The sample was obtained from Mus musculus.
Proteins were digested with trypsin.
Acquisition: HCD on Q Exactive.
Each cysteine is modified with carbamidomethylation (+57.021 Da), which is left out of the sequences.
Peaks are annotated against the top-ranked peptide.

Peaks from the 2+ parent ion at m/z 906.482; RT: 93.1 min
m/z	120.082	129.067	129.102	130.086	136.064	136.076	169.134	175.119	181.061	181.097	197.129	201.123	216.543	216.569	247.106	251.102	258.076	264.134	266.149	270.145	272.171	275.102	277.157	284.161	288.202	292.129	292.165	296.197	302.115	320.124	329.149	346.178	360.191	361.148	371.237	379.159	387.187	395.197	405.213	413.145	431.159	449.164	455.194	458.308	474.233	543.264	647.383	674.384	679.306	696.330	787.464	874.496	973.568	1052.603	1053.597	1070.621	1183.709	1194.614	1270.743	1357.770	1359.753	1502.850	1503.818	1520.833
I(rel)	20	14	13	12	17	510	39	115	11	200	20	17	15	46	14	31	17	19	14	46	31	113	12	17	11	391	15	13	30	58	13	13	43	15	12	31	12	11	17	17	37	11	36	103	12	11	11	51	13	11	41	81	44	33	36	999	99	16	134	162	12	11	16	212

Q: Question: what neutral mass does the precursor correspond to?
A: Take the m/z, subtract 1.00728, multiply what remains by 2, and you get 1810.949 Da.

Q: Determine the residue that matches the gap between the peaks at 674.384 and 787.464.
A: Taking the difference yields 113.080, in agreement with leucine or isoleucine (L/I), residue mass 113.084.

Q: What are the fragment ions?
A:
136.076 Y immonium
169.134 int. PV-CO
175.119 y1
197.129 int. PV
201.123 int. SL
251.102 int. YS
264.134 a2
266.149 int. PVS-H2O
275.102 b2-NH3
284.161 int. PVS
288.202 y2
292.129 b2
361.148 int. QYS-H2O
379.159 int. QYS
387.187 int. LSEG
455.194 b3
458.308 y4
674.384 y6
787.464 y7
874.496 y8
973.568 y9
1052.603 y10-H2O
1053.597 y10-NH3
1070.621 y10
1183.709 y11
1270.743 y12
1357.770 y13
1503.818 y14-NH3
1520.833 y14

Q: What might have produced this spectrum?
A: YQYSSLPVSLSEGLLR
Certainty: 99%
Runners-up: none found

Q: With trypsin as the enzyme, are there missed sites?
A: Count: 0.

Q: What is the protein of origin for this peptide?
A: Mucin-2 (Fcgbpl1, E9PVG8), residues 138 to 153.

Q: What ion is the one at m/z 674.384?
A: The peak at m/z 674.384 belongs to y6, i.e. the last 6 residues (SEGLLR), charge 1+.